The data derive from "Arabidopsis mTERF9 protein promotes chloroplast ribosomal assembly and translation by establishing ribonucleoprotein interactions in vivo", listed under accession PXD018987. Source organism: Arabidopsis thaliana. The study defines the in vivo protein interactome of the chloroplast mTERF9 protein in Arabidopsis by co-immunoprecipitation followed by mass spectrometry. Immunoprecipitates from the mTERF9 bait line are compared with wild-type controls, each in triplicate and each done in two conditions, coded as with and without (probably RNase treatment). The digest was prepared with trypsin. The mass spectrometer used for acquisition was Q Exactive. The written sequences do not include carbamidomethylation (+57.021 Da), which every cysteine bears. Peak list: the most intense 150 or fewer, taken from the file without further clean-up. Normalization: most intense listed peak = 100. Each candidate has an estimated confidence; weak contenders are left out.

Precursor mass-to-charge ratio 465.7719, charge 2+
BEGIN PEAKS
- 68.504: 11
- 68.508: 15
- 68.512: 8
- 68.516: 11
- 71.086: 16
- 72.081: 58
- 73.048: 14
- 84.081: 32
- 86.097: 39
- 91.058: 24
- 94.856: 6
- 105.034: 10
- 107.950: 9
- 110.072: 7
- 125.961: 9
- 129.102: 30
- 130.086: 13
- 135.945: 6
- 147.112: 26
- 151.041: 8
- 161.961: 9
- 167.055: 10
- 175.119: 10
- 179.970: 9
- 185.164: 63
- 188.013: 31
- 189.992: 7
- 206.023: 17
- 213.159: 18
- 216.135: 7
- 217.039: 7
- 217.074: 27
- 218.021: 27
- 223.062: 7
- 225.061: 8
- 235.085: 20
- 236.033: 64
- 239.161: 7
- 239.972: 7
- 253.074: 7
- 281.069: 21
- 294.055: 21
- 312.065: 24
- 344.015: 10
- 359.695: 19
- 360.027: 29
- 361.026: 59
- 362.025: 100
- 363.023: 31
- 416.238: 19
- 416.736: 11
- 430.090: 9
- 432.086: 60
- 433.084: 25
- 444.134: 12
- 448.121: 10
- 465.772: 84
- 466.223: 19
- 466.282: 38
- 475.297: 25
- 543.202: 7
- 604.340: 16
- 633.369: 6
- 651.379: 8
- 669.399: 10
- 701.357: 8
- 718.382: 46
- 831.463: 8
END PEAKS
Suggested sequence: VLNEATKR
Estimated probability: 0.98
Calculated mass: 929.5294 Da | Precursor error: -0.2 ppm | Share of listed intensity explained: 31% | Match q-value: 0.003 | Observed mass: 929.529 Da | Order not fixed by the main ion series: A5-K7
Annotated peaks: 465.772 -> prec(2+) | 185.164 -> a2 | 72.081 -> immonium V | 718.382 -> y6 | 86.097 -> immonium L/I | 84.081 -> immonium K-NH3 | 475.297 -> y4 | 359.695 -> y6(2+) | 416.238 -> y7(2+) | 213.159 -> b2 | 604.340 -> y5 | 416.736 -> y7(2+)+i | 175.119 -> y1 | 831.463 -> y7 | 701.357 -> y6-NH3